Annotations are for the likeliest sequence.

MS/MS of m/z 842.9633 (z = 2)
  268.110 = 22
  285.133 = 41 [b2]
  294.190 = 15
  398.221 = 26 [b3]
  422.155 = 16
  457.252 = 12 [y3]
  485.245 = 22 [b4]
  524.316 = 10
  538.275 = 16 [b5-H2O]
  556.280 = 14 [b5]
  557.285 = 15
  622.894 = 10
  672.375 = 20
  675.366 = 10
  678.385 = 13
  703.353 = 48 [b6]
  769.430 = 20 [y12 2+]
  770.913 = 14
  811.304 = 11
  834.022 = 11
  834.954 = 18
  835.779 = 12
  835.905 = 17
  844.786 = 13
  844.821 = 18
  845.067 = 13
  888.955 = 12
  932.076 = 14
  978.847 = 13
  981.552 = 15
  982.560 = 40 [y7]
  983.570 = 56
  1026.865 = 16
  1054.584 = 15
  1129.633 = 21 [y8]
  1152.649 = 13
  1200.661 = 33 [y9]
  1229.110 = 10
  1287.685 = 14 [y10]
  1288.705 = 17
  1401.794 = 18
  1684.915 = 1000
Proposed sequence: FHISAFPTLK(+86.04)YFK (0.60); else FHISAFPTLKYFK(+86.04) (0.30)
Localization is not certain.
Source protein: Protein disulfide-isomerase A5 (Pdia5, Q921X9) | Residues: 345-357 | Protein's organism: Mus musculus

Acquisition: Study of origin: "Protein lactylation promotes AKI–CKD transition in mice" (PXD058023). The sample under study is from Mus musculus. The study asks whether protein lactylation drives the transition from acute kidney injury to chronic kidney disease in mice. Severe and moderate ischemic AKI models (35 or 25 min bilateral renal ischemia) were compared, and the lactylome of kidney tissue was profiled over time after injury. Experimental condition: material: kidney. Digestion protease: trypsin. Spectra were acquired on timsTOF Pro. Fragment m/z values are singly charged equivalents where a charge could be assigned, and as recorded otherwise.